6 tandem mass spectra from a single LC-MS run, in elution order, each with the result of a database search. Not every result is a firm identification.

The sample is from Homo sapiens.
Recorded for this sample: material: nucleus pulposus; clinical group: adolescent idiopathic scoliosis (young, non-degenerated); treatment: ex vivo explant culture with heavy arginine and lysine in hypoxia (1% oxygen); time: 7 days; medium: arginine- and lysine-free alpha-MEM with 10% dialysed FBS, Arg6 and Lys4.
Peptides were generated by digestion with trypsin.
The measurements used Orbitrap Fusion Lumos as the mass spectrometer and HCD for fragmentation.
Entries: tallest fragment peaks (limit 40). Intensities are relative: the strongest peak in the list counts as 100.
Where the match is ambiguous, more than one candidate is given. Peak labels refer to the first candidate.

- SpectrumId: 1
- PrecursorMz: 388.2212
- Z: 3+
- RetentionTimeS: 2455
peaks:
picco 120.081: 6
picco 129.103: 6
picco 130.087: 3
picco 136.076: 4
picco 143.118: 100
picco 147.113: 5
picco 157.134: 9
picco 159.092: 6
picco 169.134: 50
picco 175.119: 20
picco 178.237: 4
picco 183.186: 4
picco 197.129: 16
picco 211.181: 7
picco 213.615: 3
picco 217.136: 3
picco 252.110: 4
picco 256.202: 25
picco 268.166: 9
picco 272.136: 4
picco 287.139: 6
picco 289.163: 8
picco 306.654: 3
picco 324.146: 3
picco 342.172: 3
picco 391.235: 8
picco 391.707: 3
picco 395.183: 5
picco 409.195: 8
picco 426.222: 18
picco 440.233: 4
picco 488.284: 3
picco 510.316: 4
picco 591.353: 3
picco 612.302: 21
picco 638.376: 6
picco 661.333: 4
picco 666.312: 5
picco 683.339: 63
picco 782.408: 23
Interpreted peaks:
  175.119 y1 +R
  289.163 y2 +N
  426.222 y3 +H
  213.615 y3 2+
  612.302 y4 +W
  306.654 y4 2+
  683.339 y5 +A
  342.172 y5 2+
  782.408 y6 +V
  391.707 y6 2+
  440.233 y7 2+ +P
  272.136 y2-NH3
  409.195 y3-NH3
  666.312 y5-NH3
  143.118 a1
  256.202 a2
  169.134 internal-PV-CO
  197.129 internal-PV
  252.110 internal-HN
  268.166 internal-PVA
  324.146 internal-WH
  395.183 internal-AWH
  159.092 imm. W
Call: [+57.0215]-ILPVAWHNR [70%]

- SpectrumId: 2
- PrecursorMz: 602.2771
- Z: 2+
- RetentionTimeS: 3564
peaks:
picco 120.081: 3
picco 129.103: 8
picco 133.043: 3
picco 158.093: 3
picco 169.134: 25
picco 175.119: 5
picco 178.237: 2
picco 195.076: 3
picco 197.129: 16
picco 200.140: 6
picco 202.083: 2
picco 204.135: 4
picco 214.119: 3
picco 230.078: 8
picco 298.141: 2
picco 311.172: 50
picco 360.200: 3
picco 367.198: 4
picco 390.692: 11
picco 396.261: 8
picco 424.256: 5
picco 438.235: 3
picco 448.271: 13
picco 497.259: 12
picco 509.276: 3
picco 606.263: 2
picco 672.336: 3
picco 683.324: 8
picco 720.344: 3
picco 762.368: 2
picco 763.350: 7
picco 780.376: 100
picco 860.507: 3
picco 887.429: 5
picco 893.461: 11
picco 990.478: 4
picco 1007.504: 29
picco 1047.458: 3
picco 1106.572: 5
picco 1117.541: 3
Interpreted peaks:
  204.135 y2 +GK
  367.198 y3 +Y
  438.235 y4 +A
  509.276 y5 +A
  672.336 y6 +Y
  887.429 y8 +SQ
  1047.458 y9 +C[+57.0215]
  129.103 a1
  133.043 imm. C(cam)
Call: [+43.0058]-IC[+57.0215]SQYAAYGK [40%]

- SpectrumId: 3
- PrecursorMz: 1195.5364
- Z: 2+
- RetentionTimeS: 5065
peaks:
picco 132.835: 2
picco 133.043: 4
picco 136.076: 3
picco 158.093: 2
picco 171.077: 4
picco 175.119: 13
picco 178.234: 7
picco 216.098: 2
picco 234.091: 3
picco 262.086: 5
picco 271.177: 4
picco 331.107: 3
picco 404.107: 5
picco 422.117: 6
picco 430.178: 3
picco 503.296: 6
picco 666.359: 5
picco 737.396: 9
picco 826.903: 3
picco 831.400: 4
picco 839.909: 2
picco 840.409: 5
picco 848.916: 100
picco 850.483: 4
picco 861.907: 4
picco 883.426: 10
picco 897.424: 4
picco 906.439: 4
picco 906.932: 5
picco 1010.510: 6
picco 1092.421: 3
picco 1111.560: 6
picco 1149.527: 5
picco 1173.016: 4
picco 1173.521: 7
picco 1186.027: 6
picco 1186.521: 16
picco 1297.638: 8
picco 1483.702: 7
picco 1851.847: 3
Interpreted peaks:
  175.119 y1 +R
  503.296 y4 +SQL
  666.359 y5 +Y
  737.396 y6 +A
  850.483 y7 +I
  1010.510 y8 +C[+57.0215]
  1111.560 y9 +T
  1297.638 y10 +W
  1483.702 y12 +GE
  848.916 y14 2+ +GR
  906.439 y15 2+ +N[+0.9840]
  262.086 b2 +C[+57.0215]T
  422.117 b3 +C[+57.0215]
  1092.421 b10
  158.093 y1-NH3
  271.177 y2-NH3
  839.909 y14-H2O 2+
  840.409 y14-NH3 2+
  897.424 y15-H2O 2+
  1851.847 y16-NH3
  404.107 b3-H2O
  133.043 a1
  234.091 a2
  1186.027 prec-H2O 2+
  1186.521 prec-NH3 2+
  216.098 internal-SQ
  136.076 imm. Y
  906.932 y15 2+ isotope
Call: C[+57.0215]TC[+57.0215]VGN[+0.9840]GRGEWTC[+57.0215]IAYSQLR selected as M+1 [90%]
Explained intensity: 82%

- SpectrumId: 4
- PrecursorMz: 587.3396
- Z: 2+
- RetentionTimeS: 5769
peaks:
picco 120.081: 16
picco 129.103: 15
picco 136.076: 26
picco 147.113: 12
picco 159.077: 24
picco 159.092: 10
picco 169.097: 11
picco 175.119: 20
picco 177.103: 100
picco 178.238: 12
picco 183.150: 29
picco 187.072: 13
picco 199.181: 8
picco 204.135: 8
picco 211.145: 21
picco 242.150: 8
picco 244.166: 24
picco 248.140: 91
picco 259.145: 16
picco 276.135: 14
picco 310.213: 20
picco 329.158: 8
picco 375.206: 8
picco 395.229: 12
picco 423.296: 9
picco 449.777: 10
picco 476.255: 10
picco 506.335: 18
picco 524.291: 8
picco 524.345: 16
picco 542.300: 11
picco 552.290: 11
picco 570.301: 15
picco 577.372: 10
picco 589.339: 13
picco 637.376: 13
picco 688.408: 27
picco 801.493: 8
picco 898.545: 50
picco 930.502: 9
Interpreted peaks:
  147.113 y1 +K
  244.166 y2 +P
  375.206 y3 +M
  476.255 y4 +T
  589.339 y5 +L
  688.408 y6 +V
  801.493 y7 +I
  898.545 y8 +P
  449.777 y8 2+
  276.135 b2 +[+57.0215]-FA
  129.103 y1-H2O
  177.103 a1
  248.140 a2
  169.097 internal-AP
  183.150 internal-PI-CO
  211.145 internal-PI
  310.213 internal-PIV
  423.296 internal-PIVL
  524.345 internal-PIVLT
  120.081 imm. F
Call: [+57.0215]-FAPIVLTMPK [65%]

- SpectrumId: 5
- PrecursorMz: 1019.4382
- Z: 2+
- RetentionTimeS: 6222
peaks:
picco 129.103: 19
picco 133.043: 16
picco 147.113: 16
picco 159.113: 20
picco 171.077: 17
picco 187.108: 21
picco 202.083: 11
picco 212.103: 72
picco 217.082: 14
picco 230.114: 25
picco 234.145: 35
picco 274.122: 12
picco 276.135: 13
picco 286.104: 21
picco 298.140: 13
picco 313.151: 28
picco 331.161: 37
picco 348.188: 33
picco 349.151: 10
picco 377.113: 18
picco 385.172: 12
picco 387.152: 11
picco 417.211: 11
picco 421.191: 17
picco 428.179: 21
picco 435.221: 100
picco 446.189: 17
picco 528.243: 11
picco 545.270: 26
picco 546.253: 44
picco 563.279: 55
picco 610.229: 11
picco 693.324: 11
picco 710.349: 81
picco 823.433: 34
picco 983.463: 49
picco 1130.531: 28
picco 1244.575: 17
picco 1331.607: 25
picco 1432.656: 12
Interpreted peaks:
  147.113 y1 +K
  234.145 y2 +S
  348.188 y3 +N
  435.221 y4 +S
  563.279 y5 +Q
  710.349 y6 +F
  823.433 y7 +L
  983.463 y8 +C[+57.0215]
  1130.531 y9 +F
  1244.575 y10 +N
  1331.607 y11 +S
  1432.656 y12 +T
  230.114 b2 +[+43.0058]-SV
  331.161 b3 +T
  446.189 b4 +D
  129.103 y1-H2O
  417.211 y4-H2O
  545.270 y5-H2O
  546.253 y5-NH3
  693.324 y6-NH3
  212.103 b2-H2O
  313.151 b3-H2O
  428.179 b4-H2O
  202.083 internal-SN
  217.082 internal-TD
  274.122 internal-C[+57.0215]L
  276.135 internal-FQ
  349.151 internal-SNF
  377.113 internal-TDC[+57.0215]
  421.191 internal-FC[+57.0215]L
  133.043 imm. C(cam)
Call: [+43.0058]-SVTDC[+57.0215]TSNFC[+57.0215]LFQSNSK [90%]
Precursor mass error: +2.5 ppm
Explained intensity: 87%

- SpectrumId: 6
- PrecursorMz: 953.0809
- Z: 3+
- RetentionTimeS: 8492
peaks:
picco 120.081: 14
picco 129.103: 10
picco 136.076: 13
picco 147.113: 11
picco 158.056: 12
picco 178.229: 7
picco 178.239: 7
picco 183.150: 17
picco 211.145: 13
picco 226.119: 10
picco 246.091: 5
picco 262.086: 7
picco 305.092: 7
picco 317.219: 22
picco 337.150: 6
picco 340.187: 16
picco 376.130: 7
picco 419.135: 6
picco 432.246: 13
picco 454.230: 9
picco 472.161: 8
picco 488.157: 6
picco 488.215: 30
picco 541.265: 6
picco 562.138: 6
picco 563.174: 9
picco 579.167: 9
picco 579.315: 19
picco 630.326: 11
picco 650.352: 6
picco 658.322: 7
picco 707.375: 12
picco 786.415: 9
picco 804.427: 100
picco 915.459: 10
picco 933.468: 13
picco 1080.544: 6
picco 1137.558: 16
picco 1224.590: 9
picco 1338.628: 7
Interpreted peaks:
  147.113 y1 +K
  317.219 y3 +GL
  432.246 y4 +D
  579.315 y5 +F
  650.352 y6 +A
  707.375 y7 +G
  804.427 y8 +P
  933.468 y9 +E
  1080.544 y10 +F
  1137.558 y11 +G
  1224.590 y12 +S
  1338.628 y13 +N
  158.056 b1 +[+43.0058]-N
  305.092 b2 +M[+15.9949]
  419.135 b3 +N
  579.167 b4 +C[+57.0215]
  129.103 y1-H2O
  786.415 y8-H2O
  915.459 y9-H2O
  562.138 b4-NH3
  183.150 internal-PL-CO
  211.145 internal-PL
  226.119 internal-PGA
  246.091 internal-MGG
  262.086 internal-M[+15.9949]N
  340.187 internal-PLE
  454.230 internal-NPLE
  488.215 internal-PGAFD
  541.265 internal-PLENS
  120.081 imm. F
Call: [+43.0058]-NM[+15.9949]NC[+57.0215]IEMGGNPLENSGFEPGAFDGLK [85%]
Precursor mass error: +1.9 ppm
Explained intensity: 84%